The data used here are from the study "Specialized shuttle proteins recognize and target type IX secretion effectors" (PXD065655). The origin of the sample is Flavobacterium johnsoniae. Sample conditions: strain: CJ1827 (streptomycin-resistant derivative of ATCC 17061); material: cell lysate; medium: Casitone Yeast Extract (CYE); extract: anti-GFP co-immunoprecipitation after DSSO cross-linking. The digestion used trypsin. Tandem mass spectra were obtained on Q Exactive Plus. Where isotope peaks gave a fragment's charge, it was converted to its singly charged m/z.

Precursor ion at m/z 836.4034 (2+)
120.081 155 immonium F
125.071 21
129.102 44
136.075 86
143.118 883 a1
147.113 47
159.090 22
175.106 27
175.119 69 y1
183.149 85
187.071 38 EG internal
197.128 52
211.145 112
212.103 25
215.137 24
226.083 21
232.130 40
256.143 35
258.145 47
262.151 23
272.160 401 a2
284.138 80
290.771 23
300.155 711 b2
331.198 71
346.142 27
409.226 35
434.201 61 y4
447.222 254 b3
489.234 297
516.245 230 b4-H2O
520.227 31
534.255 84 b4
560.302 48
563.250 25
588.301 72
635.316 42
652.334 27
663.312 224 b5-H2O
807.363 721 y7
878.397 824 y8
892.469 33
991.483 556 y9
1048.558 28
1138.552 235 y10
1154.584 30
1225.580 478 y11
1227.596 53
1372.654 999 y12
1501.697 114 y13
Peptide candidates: {"(cam)-IEFSFIAPFEGSDR": 0.80, "IE(cam)FSFIAPFEGSDR": 0.05}
The doubt is over which residue is modified.
Precursor neutral mass: 1670.792 Da